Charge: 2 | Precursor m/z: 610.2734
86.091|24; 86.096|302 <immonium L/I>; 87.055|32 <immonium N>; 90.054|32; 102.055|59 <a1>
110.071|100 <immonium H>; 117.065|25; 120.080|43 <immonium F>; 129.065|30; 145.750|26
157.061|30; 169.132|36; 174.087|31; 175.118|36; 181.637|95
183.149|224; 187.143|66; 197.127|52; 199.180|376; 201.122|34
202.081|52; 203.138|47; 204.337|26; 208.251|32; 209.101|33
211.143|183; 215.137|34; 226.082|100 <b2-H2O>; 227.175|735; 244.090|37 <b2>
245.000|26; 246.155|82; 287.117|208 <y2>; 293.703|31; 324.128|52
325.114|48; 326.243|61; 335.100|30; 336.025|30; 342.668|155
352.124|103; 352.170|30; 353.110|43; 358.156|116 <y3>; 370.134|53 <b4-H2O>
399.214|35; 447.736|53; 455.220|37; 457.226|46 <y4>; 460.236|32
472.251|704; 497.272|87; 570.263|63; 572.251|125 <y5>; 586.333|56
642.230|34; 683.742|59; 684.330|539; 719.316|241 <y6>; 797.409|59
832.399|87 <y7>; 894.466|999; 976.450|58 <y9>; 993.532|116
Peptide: ENGSLFDVAHM (very high)
Mods: none
Monoisotopic mass: 1218.5339 Da
Precursor error: -1.4 ppm
Intensity explained: 22%
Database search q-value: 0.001
Precursor neutral mass: 1218.532 Da
Order taken from the database: E1-N2, G3-S4, H10-M11

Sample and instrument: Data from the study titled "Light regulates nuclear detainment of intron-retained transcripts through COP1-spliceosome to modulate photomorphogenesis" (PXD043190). Species sampled: Arabidopsis thaliana. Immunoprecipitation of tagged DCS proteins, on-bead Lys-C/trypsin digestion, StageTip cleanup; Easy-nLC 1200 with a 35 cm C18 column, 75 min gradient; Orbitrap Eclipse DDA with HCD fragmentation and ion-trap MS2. Experimental condition: genotype: DCS1 overexpression (YFP tag); treatment: immunoprecipitation bait DCS1 (YFP tag). The digesting enzyme was trypsin. The fragmentation method was HCD.